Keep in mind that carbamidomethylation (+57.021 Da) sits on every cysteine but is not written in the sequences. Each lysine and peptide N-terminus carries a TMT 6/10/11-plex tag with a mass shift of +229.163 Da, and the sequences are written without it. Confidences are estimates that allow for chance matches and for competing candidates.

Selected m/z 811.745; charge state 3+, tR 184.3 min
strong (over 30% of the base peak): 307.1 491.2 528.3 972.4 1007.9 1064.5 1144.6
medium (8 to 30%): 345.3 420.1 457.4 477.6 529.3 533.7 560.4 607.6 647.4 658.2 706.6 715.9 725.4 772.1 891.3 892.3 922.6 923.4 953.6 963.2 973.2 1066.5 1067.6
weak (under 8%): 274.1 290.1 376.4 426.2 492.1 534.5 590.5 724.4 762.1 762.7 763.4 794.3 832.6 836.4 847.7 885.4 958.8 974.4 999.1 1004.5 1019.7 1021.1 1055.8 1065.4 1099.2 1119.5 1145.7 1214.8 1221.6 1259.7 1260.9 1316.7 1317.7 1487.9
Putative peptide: NIAPVNDIFTDLEDGVALCQ
ID confidence: 99%
Species: Paratrimastix pyriformis | Specificity: one end was not made by the enzyme
Identified fragments: 972.4: b16^2; 1007.9: b17^2; 528.3: b3; 1064.5: b18^2; 491.2: y4; 307.1: y2; 922.6: b15^2; 772.1: b12^2; 420.1: y3; 533.7: b8^2; 607.6: b9^2 or b4-18; 457.4: b2; 658.2: b10^2; 529.3: b3 13C; 963.2: b16-18^2; 953.6: b7; 891.3: y8; 1066.5: b8; 647.4: y6; 706.6: b11-18^2 or b5-18; 492.1: y4 13C; 836.4: b13^2; 1119.5: y10; 290.1: y2-17; 590.5: y5; 724.4: b5; 1004.5: y9

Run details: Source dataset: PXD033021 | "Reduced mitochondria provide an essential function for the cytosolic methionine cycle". Taxon: Paratrimastix pyriformis. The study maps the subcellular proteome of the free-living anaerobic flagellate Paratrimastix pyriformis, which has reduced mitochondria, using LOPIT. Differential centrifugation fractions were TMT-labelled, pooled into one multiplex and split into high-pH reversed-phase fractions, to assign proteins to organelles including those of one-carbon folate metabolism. Recorded for this sample: material: cells; tmt channels: differential centrifugation subcellular fractions (LOPIT). Cleaved with trypsin. The mass spectrometer used was Orbitrap Fusion, with CID as the fragmentation method. MS2 resolution: low (0.5 m/z tolerance).